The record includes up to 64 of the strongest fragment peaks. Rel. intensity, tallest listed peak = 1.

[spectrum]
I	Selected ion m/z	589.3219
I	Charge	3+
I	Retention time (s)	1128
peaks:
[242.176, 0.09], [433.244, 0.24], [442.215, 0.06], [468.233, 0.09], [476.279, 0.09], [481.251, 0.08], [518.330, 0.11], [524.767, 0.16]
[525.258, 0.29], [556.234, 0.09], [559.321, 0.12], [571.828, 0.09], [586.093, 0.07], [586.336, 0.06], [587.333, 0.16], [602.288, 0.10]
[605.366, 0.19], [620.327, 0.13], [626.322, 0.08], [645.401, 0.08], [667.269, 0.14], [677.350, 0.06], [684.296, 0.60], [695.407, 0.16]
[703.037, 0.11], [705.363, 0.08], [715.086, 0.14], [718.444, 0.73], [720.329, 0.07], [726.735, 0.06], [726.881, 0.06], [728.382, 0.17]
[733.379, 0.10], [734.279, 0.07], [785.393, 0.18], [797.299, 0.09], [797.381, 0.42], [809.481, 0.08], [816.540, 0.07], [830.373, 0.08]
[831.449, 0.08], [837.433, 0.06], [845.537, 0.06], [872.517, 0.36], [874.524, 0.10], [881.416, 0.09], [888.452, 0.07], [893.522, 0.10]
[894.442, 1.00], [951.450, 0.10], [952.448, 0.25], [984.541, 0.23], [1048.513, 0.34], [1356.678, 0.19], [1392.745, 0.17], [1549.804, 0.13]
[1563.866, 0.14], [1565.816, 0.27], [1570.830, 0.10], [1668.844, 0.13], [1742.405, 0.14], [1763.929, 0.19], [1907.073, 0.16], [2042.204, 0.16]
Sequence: TVIKYLPGPLQDM[Oxidation]FK
Probability correct: 0.50
Competing matches: TVLKYLPGPLQDM[Oxidation]FK (confidence 0.50)
These differ only by I and L, which have the same mass.
Observed mass: 1764.944 Da
Fragment ions for the first candidate: 894.442 (y7), 718.444 (b6), 684.296 (y5), 797.381 (y6), 872.517 (b8), 1048.513 (y9), 1565.816 (y13), 605.366 (b5), 728.382 (b13-NH3++), 524.767 (y9++), 667.269 (y5-NH3), 518.330 (int(IKYL)), 733.379 (y6-CH4SO), 951.450 (y8), 556.234 (y4), 476.279 (b9-H2O++), 726.881 (y12++)

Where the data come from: The biological material was derived from Mus musculus. Dialysate: collected in capillaries, C18 ZipTip cleanup. Tissue: three-step extraction (water, acidified acetone, 0.25% formic acid). nanoElute C18 column (75 µm x 150 mm), 0.1% formic acid/acetonitrile gradient, timsTOF Pro, DDA-PASEF or PRM-PASEF. Proteolytic digestion was not part of the sample preparation. Which instrument? timsTOF Pro.